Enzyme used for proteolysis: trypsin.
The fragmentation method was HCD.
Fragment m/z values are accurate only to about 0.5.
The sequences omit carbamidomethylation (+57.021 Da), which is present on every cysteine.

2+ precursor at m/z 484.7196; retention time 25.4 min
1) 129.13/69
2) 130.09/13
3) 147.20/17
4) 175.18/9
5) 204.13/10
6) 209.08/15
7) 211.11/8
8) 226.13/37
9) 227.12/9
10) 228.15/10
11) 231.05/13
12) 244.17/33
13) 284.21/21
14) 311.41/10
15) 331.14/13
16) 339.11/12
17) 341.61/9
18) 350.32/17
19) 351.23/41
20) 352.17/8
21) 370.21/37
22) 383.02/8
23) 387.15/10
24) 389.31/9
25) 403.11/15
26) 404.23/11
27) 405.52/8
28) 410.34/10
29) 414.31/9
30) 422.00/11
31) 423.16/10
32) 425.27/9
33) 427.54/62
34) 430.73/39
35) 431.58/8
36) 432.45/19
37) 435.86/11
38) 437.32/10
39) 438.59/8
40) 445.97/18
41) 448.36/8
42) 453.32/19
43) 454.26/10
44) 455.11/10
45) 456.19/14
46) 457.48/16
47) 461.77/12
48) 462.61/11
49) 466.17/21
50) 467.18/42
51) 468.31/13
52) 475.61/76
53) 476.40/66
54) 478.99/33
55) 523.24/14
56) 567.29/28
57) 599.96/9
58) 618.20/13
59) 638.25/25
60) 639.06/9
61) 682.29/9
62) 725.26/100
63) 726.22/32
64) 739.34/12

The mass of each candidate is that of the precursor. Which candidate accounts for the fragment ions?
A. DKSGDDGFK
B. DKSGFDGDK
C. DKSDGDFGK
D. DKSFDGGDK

Choose C, DKSDGDFGK. Matching b and y ions: 9 for A, 6 for B, 13 for C and 6 for D.

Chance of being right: 0.99
Annotation: 129.13 y1-H2O | 147.20 y1 | 204.13 y2 | 226.13 b2-H2O | 244.17 b2 | 331.14 b3 | 351.23 y3 | 352.17 y3 iso1 | 427.54 y8^2+ | 466.17 y4 | 475.61 precursor-H2O^2+ | 523.24 y5 | 618.20 b6 | 638.25 y6 | 639.06 y6 iso1 | 725.26 y7 | 726.22 y7 iso1